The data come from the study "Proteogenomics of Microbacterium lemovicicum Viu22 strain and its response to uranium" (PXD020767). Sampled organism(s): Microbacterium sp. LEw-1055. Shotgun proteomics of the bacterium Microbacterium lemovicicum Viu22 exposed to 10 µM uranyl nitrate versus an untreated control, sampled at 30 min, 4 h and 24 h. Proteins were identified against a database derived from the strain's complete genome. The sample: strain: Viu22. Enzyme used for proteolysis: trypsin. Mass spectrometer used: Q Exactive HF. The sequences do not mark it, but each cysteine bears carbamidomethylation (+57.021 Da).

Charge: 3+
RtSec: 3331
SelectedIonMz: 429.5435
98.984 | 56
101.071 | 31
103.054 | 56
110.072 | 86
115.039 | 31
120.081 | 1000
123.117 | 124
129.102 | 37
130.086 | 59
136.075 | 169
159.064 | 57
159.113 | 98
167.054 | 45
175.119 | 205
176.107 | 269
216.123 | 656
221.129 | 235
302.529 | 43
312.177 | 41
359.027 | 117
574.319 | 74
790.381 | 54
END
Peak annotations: 110.072 -> H immonium; 120.081 -> F immonium; 136.075 -> Y immonium; 175.119 -> y1; 221.129 -> a2; 312.177 -> y2; 574.319 -> y4; 790.381 -> y6
Rank 1: FTTFTDYVHR 0.90
Modified residues: none; Molecular formula: C60H83N15O17; Calculated mass: 1285.6091 Da; Precursor error: -0.4 ppm; Share of listed intensity explained: 53%; Bonds covered: 4 of 9; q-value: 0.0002; Order taken from the database: F1-F4, T5-D6, Y7-V8